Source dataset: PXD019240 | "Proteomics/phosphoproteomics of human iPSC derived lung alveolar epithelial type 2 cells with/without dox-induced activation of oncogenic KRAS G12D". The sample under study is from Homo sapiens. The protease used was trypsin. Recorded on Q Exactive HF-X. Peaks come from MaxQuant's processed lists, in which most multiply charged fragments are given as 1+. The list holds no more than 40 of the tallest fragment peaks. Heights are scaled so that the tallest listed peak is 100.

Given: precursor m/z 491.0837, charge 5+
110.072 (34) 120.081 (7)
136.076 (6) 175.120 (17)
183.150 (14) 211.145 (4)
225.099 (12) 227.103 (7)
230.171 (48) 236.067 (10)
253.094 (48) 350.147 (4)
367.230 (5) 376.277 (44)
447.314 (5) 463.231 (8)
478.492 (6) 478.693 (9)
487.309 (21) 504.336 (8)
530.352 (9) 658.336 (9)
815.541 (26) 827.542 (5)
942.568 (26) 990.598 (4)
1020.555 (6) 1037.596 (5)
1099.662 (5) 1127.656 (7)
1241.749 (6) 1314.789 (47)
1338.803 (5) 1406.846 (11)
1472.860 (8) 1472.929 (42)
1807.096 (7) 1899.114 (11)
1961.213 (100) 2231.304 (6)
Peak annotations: y1 376.277; y2 504.336; b2 253.094; b3 350.147; b4 463.231; y2-NH3 487.309; a2 225.099; H immonium 110.072; intact tag 230.171
Sequence: DHPLPEVAHVK[TMT6plex]HLSASQK[TMT6plex] - 0.90
Modified residues: a TMT 6/10/11-plex tag on K11 and a TMT 6/10/11-plex tag on K18; Elemental formula: C104[13C]8H181N29[15N]2O30; Theoretical neutral mass: 2450.3800 Da; Precursor error: +0.9 ppm; Share of listed intensity explained: 34%; Bonds covered: 5 of 17; Taxon: Homo sapiens; Precursor neutral mass: 2450.382 Da; Order taken from the database: D1-H2, P5-S16